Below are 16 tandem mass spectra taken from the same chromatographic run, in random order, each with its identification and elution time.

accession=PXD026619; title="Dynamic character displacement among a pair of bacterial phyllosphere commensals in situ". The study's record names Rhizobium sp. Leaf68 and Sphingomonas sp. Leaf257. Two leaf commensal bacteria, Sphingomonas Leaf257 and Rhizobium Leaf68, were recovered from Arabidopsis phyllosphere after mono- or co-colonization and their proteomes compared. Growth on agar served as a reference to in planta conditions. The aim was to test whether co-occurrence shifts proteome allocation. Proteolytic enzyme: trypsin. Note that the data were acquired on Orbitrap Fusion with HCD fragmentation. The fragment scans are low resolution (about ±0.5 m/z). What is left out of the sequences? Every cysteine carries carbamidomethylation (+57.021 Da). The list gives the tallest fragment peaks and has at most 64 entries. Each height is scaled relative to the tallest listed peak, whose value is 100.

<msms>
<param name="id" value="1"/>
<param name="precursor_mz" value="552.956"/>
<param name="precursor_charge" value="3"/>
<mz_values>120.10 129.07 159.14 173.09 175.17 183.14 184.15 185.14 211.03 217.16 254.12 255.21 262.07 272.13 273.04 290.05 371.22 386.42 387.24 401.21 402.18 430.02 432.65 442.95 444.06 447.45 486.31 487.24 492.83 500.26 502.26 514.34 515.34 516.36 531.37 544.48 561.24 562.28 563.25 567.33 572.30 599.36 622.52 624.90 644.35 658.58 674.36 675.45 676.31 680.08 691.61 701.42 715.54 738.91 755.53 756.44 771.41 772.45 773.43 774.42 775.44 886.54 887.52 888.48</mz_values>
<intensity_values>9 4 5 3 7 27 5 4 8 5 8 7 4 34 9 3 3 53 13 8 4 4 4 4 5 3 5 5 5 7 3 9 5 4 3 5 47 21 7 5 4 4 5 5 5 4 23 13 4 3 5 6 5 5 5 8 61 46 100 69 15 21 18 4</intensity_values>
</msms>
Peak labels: 175.17 (y1), 272.13 (y2), 561.24 (y4), 674.36 (y5), 771.41 (y6), 386.42 (y6^2+), 442.95 (y7^2+), 500.26 (y8^2+), 572.30 (y10^2+), 514.34 (b4), 773.43 (b7), 886.54 (b8), 120.10 (immonium F), 562.28 (y4 13C), 675.45 (y5 13C)
Possible identities: {"RPFIGSDLPICEPR": "confident, 99%"}
Eluted at 66.5 min

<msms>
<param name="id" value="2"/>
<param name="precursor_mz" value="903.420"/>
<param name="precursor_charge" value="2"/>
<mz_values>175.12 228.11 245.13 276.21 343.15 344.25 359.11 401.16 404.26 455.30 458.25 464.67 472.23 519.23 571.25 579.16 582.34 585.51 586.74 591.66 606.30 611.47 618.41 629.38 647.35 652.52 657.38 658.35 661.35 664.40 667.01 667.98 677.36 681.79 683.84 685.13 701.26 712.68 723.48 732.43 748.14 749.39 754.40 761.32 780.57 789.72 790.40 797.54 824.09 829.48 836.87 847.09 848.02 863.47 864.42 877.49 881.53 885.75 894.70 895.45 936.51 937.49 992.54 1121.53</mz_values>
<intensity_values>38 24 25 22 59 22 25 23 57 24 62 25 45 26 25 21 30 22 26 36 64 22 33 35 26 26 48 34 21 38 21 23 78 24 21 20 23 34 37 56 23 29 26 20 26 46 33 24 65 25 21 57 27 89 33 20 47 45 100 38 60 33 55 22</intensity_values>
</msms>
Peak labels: 175.12 (y1), 276.21 (y2), 404.26 (y3), 519.23 (y4), 606.30 (y5), 677.36 (y6), 863.47 (y7), 992.54 (y8), 1121.53 (y9), 618.41 (y10^2+), 667.98 (y11^2+), 732.43 (y12^2+), 847.09 (y14^2+), 228.11 (b2), 343.15 (b3), 472.23 (b4), 571.25 (b5), 455.30 (b4-17), 894.70 (p-18^2+), 864.42 (y7 13C)
Possible identities: {"INDEVNEEWASDKTR": "confident, 99%"}
Eluted at 36.9 min

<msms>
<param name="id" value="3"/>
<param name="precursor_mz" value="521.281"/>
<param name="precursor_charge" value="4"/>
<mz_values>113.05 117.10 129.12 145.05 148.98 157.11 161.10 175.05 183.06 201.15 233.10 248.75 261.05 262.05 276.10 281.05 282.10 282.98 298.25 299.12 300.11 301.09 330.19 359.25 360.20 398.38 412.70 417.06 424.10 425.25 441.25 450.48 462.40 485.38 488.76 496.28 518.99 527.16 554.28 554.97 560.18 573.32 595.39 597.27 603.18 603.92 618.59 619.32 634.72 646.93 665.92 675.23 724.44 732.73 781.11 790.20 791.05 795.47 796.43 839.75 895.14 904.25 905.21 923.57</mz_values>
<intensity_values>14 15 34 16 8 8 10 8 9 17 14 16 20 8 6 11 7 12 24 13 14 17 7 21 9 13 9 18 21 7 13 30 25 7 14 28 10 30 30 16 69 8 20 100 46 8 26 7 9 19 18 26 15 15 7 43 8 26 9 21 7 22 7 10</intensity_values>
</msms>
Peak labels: 175.05 (y1), 359.25 (y3), 496.28 (y4), 248.75 (y4^2+), 595.39 (y5), 298.25 (y5^2+), 724.44 (y6), 795.47 (y7), 398.38 (y7^2+), 923.57 (y8), 462.40 (y8^2+), 518.99 (y9^2+), 554.28 (y10^2+), 618.59 (y11^2+), 675.23 (y12^2+), 450.48 (y12^3+), 732.73 (y13^2+), 790.20 (y14^2+), 527.16 (y14^3+), 839.75 (y15^2+), 560.18 (y15^3+), 904.25 (y16^2+), 603.18 (y16^3+), 646.93 (y17^3+), 145.05 (b2), 276.10 (b3), 619.32 (b6), 157.11 (y1-18), 781.11 (y14-18^2+), 895.14 (y16-18^2+), 117.10 (a2), 665.92 (y18^3+ or y12-18^2+), 796.43 (y7 13C)
Possible identities: {"SGMEVDDLKALKAEVHALR": "confident, 99%"}
Eluted at 69.5 min

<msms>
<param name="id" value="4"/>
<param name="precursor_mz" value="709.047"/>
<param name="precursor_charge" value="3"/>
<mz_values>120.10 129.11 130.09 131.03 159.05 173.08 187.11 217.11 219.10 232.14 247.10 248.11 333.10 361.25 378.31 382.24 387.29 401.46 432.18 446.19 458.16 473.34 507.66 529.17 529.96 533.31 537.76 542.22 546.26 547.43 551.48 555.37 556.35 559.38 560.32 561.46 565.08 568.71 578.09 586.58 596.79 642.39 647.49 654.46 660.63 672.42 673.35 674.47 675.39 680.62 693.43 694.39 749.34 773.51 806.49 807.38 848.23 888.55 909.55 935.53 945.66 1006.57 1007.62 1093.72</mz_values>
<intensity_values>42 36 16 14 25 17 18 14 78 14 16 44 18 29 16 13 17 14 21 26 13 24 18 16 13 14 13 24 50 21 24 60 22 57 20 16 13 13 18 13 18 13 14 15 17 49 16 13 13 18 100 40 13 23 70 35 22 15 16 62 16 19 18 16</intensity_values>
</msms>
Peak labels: 361.25 (y3), 432.18 (y4), 546.26 (y5), 693.43 (y6), 806.49 (y7), 935.53 (y8), 1006.57 (y9), 1093.72 (y10), 333.10 (b3), 446.19 (b4), 559.38 (b5), 672.42 (b6), 773.51 (b7), 387.29 (b7^2+), 888.55 (b8), 945.66 (b9), 473.34 (b9^2+), 660.63 (b13^2+), 129.11 (y1-18), 551.48 (b11-18^2+), 248.11 (y2 or a2), 120.10 (immonium F), 673.35 (b6 13C), 694.39 (y6 13C), 807.38 (y7 13C)
Possible identities: {"KM[Oxidation]GLLLTDGSSAELFNALTK": "confident, 99%"}
Eluted at 95.7 min

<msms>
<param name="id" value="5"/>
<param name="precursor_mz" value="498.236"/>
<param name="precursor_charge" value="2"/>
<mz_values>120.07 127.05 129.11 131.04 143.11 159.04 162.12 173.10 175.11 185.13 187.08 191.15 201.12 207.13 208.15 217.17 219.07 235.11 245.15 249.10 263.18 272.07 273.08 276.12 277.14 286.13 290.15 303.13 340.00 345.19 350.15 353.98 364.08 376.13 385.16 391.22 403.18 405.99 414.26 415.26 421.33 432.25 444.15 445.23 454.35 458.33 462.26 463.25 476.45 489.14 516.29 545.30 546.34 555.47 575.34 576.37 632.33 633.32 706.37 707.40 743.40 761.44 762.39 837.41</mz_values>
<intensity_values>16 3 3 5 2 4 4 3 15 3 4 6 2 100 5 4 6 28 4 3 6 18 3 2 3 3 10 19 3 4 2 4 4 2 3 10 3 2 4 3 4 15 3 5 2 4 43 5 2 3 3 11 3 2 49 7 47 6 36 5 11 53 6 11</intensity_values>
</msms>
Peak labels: 175.11 (y1), 391.22 (y3), 462.26 (y4), 575.34 (y5), 706.37 (y6), 837.41 (y7), 159.04 (b2), 421.33 (b4), 444.15 (y4-18), 445.23 (y4-17), 403.18 (b4-18), 516.29 (b5-18), 131.04 (a2), 272.07 (b3-18 or y2-18), 290.15 (b3 or y2), 463.25 (y4 13C), 576.37 (y5 13C), 707.40 (y6 13C)
Possible identities: {"ASMMLATDR": "confident, 99%"}
Eluted at 36.7 min

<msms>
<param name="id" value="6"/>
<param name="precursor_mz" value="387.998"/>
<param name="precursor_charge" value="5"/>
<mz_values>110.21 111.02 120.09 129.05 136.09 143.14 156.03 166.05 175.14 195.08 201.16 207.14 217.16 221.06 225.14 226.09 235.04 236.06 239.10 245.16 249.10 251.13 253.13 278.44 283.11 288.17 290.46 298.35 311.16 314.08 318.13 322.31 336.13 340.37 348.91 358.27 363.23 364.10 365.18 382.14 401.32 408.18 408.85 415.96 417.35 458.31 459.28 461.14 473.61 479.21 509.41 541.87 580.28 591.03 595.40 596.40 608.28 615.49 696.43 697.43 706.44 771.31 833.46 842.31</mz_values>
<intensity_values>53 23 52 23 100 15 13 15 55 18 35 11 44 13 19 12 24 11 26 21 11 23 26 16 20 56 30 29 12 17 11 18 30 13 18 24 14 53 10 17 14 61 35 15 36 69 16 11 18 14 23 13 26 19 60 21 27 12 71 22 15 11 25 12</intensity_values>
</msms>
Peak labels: 175.14 (y1), 288.17 (y2), 401.32 (y3), 201.16 (y3^2+), 458.31 (y4), 595.40 (y5), 298.35 (y5^2+), 696.43 (y6), 348.91 (y6^2+), 833.46 (y7), 417.35 (y7^2+), 509.41 (y9^2+), 591.03 (y10^2+), 110.21 (immonium H), 120.09 (immonium F), 136.09 (immonium Y), 459.28 (y4 13C), 596.40 (y5 13C), 697.43 (y6 13C)
Possible identities: {"MQDHPFYALHTHGLIR": "confident, 99%"}
Eluted at 52.2 min

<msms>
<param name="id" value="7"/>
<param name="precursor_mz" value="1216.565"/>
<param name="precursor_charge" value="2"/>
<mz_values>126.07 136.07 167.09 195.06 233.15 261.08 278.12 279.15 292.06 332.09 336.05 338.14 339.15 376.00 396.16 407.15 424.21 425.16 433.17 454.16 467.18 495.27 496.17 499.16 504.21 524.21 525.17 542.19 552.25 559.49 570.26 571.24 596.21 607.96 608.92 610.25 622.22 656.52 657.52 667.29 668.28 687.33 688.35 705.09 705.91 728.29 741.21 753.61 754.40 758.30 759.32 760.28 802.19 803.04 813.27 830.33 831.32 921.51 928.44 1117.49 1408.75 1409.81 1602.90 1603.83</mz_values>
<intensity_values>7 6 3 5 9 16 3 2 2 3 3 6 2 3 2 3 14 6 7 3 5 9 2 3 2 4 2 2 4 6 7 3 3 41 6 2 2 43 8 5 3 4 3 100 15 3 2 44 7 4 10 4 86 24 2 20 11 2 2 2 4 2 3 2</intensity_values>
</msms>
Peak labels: 338.14 (y2), 467.18 (y3), 758.30 (y5), 921.51 (y6), 1117.49 (y8), 656.52 (y10^2+), 1408.75 (y11), 705.09 (y11^2+), 753.61 (y12^2+), 1602.90 (y13), 802.19 (y13^2+), 336.05 (b3), 433.17 (b4), 596.21 (b5), 759.32 (b6), 830.33 (b7), 136.07 (immonium Y), 760.28 (b6 13C), 831.32 (b7 13C), 1409.81 (y11 13C), 1603.83 (y13 13C)
Possible identities: {"GYDPYYAPPPPPPVYQYEYR": "confident, 99%"}
Eluted at 77.6 min

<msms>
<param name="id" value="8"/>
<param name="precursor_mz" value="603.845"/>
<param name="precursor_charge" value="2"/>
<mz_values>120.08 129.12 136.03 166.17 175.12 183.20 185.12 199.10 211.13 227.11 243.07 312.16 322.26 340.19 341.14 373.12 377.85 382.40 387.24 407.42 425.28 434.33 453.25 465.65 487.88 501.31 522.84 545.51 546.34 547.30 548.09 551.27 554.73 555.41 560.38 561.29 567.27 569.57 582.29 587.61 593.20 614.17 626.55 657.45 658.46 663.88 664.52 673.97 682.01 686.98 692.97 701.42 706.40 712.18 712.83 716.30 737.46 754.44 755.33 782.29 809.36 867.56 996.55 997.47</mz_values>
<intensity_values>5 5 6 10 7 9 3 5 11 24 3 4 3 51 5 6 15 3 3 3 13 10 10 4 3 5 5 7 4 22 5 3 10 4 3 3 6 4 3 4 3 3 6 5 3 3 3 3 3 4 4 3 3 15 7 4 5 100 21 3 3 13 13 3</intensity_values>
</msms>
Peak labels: 175.12 (y1), 501.31 (y4), 657.45 (y6), 754.44 (y7), 377.85 (y7^2+), 867.56 (y8), 434.33 (y8^2+), 996.55 (y9), 547.30 (y10^2+), 211.13 (b2), 340.19 (b3), 453.25 (b4), 706.40 (b7), 582.29 (y5-18), 737.46 (y7-17), 322.26 (b3-18), 183.20 (a2), 312.16 (a3), 425.28 (a4), 755.33 (y7 13C), 997.47 (y9 13C)
Possible identities: {"LPELPGVQPTR": "confident, 99%"}
Eluted at 60.4 min

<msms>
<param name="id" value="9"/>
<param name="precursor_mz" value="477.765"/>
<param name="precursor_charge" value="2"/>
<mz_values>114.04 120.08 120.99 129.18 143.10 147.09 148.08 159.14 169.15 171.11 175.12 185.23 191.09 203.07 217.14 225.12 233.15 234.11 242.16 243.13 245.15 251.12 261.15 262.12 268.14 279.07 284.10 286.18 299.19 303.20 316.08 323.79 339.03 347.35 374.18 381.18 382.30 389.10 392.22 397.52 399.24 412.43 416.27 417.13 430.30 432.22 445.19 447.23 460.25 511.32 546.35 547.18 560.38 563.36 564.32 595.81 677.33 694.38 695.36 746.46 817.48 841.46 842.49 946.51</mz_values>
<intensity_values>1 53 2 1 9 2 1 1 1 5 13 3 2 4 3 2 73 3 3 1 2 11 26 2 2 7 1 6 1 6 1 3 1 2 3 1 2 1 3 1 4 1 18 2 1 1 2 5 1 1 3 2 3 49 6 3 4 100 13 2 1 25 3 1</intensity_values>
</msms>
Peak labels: 175.12 (y1), 303.20 (y2), 416.27 (y3), 563.36 (y4), 694.38 (y5), 841.46 (y6), 261.15 (b2), 392.22 (b3), 286.18 (y2-17), 399.24 (y3-17), 546.35 (y4-17), 677.33 (y5-17), 374.18 (b3-18), 233.15 (a2), 120.08 (immonium F), 417.13 (y3 13C), 564.32 (y4 13C), 695.36 (y5 13C), 842.49 (y6 13C)
Possible identities: {"LFMFLQR": "confident, 99%"}
Eluted at 85.9 min

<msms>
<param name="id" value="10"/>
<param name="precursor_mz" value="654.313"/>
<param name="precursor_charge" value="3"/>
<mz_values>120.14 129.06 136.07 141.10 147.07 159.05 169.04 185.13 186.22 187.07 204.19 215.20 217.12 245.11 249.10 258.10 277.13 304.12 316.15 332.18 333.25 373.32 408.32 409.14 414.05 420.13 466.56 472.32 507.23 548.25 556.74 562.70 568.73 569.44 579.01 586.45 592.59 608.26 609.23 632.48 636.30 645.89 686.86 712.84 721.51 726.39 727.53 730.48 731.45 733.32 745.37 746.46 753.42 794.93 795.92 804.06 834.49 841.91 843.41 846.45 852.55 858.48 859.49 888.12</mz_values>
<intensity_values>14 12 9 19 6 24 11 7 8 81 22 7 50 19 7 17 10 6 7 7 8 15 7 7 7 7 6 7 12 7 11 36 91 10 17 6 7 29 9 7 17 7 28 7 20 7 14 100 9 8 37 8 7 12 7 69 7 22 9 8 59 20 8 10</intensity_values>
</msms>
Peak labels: 147.07 (y1), 204.19 (y2), 333.25 (y3), 420.13 (y4), 507.23 (y5), 608.26 (y6), 745.37 (y7), 373.32 (y7^2+), 858.48 (y8), 579.01 (y11^2+), 636.30 (y12^2+), 686.86 (y13^2+), 730.48 (y14^2+), 804.06 (y15^2+), 852.55 (y16^2+), 568.73 (y16^3+), 888.12 (y17^2+), 187.07 (b2), 258.10 (b3), 129.06 (y1-18), 316.15 (y3-17), 721.51 (y14-18^2+), 794.93 (y15-18^2+), 843.41 (y16-18^2+), 169.04 (b2-18), 159.05 (a2), 120.14 (immonium F), 609.23 (y6 13C), 746.46 (y7 13C), 859.49 (y8 13C)
Possible identities: {"GEAPFSTDANLLHTSSEGK": "confident, 99%"}
Eluted at 57.1 min

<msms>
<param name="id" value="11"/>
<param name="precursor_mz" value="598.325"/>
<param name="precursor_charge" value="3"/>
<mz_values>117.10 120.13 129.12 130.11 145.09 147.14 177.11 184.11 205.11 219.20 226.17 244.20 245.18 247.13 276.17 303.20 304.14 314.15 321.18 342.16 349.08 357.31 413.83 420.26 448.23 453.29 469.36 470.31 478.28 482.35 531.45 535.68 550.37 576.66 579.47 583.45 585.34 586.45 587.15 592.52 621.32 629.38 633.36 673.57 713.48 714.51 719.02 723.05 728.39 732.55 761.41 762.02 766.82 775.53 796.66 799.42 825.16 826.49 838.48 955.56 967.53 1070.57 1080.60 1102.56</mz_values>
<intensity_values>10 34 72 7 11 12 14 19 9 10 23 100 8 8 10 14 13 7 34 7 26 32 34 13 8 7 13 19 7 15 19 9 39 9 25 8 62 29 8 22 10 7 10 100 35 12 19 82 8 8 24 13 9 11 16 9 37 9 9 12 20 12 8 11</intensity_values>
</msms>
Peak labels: 147.14 (y1), 244.20 (y2), 357.31 (y3), 585.34 (y6), 713.48 (y7), 826.49 (y8), 413.83 (y8^2+), 955.56 (y9), 478.28 (y9^2+), 1070.57 (y10), 535.68 (y10^2+), 673.57 (y12^2+), 723.05 (y13^2+), 482.35 (y13^3+), 796.66 (y14^2+), 825.16 (y15^2+), 550.37 (y15^3+), 579.47 (y16^3+), 145.09 (b2), 349.08 (b4), 448.23 (b5), 838.48 (b8), 967.53 (b9), 1080.60 (b10), 633.36 (b12^2+), 719.02 (b14^2+), 775.53 (b15^2+), 129.12 (y1-18), 226.17 (y2-18), 453.29 (y4-18), 469.36 (y9-18^2+), 184.11 (b3-18), 117.10 (a2), 321.18 (a4), 592.52 (p-18^3+), 120.13 (immonium F), 586.45 (y6 13C), 714.51 (y7 13C)
Possible identities: {"GSGFVFKDEIKGGNIPK": "confident, 99%"}
Eluted at 54.0 min

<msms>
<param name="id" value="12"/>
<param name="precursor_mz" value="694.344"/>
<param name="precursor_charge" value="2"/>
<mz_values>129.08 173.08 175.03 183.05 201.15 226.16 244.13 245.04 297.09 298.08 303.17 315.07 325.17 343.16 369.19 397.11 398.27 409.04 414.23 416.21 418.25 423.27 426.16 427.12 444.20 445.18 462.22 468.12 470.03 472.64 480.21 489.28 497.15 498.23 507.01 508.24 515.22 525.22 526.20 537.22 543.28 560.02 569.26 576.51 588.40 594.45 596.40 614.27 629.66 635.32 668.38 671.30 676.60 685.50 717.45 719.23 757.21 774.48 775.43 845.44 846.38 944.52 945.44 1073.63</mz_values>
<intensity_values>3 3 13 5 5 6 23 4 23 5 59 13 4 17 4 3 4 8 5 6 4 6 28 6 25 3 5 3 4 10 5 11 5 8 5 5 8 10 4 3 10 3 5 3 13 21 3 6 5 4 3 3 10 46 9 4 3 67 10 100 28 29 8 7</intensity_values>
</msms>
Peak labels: 175.03 (y1), 303.17 (y2), 418.25 (y3), 489.28 (y4), 588.40 (y5), 717.45 (y6), 774.48 (y7), 845.44 (y8), 423.27 (y8^2+), 944.52 (y9), 472.64 (y9^2+), 1073.63 (y10), 594.45 (y11^2+), 201.15 (b2), 315.07 (b3), 444.20 (b4), 543.28 (b5), 614.27 (b6), 671.30 (b7), 183.05 (b2-18), 297.09 (b3-18), 426.16 (b4-18), 525.22 (b5-18), 596.40 (b6-18), 173.08 (a2), 416.21 (a4), 515.22 (a5), 685.50 (p-18^2+), 445.18 (b4 13C), 775.43 (y7 13C), 846.38 (y8 13C), 945.44 (y9 13C)
Possible identities: {"EANEVAGEVADKR": "confident, 99%"}
Eluted at 20.3 min

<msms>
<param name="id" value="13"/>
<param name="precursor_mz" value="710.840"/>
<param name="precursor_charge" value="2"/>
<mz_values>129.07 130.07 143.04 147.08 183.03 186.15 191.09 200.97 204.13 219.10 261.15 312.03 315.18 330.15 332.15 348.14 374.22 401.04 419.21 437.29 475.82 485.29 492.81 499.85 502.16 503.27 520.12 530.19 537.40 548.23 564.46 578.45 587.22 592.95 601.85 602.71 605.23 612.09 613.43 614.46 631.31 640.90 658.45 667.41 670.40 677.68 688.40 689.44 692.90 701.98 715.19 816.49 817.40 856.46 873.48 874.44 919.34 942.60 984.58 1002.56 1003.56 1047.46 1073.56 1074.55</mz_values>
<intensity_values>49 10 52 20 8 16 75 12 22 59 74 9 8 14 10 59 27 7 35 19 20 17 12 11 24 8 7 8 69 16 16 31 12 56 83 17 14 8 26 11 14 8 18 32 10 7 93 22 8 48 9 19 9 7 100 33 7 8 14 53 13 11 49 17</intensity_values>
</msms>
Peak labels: 147.08 (y1), 204.13 (y2), 261.15 (y3), 374.22 (y4), 631.31 (y6), 688.40 (y7), 816.49 (y8), 873.48 (y9), 437.29 (y9^2+), 1002.56 (y10), 1073.56 (y11), 537.40 (y11^2+), 601.85 (y12^2+), 667.41 (y13^2+), 219.10 (b2), 348.14 (b3), 419.21 (b4), 548.23 (b5), 605.23 (b6), 919.34 (b9), 1047.46 (b10), 129.07 (y1-18), 186.15 (y2-18), 485.29 (y5-17), 613.43 (y6-18), 856.46 (y9-17), 200.97 (b2-18), 330.15 (b3-18), 401.04 (b4-18), 530.19 (b5-18), 587.22 (b6-18), 191.09 (a2), 520.12 (a5), 502.16 (y5 or y10^2+), 701.98 (p-18^2+), 614.46 (y6-18 13C), 689.44 (y7 13C), 817.40 (y8 13C), 874.44 (y9 13C), 1003.56 (y10 13C), 1074.55 (y11 13C)
Possible identities: {"SMEAEGKGEQLGGK": "confident, 99%"}
Eluted at 17.3 min

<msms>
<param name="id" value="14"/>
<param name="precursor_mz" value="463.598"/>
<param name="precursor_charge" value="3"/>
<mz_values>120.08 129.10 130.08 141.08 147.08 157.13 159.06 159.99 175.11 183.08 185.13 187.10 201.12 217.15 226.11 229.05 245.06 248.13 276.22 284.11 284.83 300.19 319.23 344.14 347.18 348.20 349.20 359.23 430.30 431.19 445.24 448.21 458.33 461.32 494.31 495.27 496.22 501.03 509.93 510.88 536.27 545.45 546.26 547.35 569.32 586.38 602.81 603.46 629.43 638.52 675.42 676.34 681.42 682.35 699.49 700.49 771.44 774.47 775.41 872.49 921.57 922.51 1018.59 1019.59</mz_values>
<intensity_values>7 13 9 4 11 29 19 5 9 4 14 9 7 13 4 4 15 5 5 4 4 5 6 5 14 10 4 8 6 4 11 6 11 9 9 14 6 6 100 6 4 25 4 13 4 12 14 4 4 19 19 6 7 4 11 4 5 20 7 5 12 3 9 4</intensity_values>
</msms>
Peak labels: 147.08 (y1), 248.13 (y2), 319.23 (y3), 448.21 (y4), 547.35 (y5), 675.42 (y6), 774.47 (y7), 921.57 (y8), 461.32 (y8^2+), 1018.59 (y9), 509.93 (y9^2+), 545.45 (y10^2+), 602.81 (y11^2+), 638.52 (y12^2+), 185.13 (b2), 300.19 (b3), 129.10 (y1-18), 430.30 (y4-18), 157.13 (a2), 120.08 (immonium F), 676.34 (y6 13C), 775.41 (y7 13C), 922.51 (y8 13C), 1019.59 (y9 13C)
Possible identities: {"LADAPFVKVEATK": "confident, 99%"}
Eluted at 49.8 min

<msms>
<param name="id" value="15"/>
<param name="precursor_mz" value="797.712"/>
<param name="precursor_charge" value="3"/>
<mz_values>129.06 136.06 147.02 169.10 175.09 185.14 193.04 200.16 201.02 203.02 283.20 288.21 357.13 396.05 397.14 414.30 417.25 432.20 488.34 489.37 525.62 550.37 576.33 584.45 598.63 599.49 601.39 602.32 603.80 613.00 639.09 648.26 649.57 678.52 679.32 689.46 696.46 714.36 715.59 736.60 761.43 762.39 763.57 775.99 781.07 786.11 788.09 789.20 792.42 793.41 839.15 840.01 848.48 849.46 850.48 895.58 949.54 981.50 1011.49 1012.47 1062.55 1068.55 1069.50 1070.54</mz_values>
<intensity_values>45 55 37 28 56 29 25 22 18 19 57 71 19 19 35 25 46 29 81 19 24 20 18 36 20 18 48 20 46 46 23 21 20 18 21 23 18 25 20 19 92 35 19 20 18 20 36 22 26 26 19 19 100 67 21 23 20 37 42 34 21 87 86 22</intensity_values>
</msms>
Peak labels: 288.21 (y2), 417.25 (y3), 488.34 (y4), 601.39 (y5), 761.43 (y6), 848.48 (y7), 1011.49 (y8), 1068.55 (y9), 203.02 (b2), 432.20 (b5), 714.36 (b8), 981.50 (b11), 584.45 (b13^2+), 613.00 (b14^2+), 185.14 (b2-18), 357.13 (b4-18), 603.80 (b14-18^2+), 175.09 (y1 or a2), 136.06 (immonium Y), 489.37 (y4 13C), 602.32 (y5 13C), 762.39 (y6 13C), 849.46 (y7 13C), 1012.47 (y8 13C)
Possible identities: {"DSDGGPGKPVAEGGVGYSCLAELR": "confident, 99%"}
Eluted at 64.6 min

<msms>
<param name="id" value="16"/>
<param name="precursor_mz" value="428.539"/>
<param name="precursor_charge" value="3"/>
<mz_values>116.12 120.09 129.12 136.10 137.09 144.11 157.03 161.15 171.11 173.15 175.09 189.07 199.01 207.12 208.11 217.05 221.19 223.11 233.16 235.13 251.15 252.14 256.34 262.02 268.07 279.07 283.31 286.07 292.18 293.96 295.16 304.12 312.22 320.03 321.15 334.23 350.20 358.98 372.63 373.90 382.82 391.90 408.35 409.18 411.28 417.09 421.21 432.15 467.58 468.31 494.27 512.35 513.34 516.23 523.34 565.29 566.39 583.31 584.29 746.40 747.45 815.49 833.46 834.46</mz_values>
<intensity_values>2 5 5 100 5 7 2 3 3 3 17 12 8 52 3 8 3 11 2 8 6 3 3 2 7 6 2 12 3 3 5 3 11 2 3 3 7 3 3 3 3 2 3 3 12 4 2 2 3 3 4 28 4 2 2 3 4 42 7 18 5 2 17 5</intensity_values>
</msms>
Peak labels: 175.09 (y1), 312.22 (y2), 411.28 (y3), 512.35 (y4), 583.31 (y5), 292.18 (y5^2+), 746.40 (y6), 833.46 (y7), 235.13 (b2), 350.20 (b3), 295.16 (y2-17), 494.27 (y4-18), 207.12 (a2), 136.10 (immonium Y), 513.34 (y4 13C), 584.29 (y5 13C), 747.45 (y6 13C), 834.46 (y7 13C)
Possible identities: {"AYDTSYATVHR": "confident, 99%"}
Eluted at 24.6 min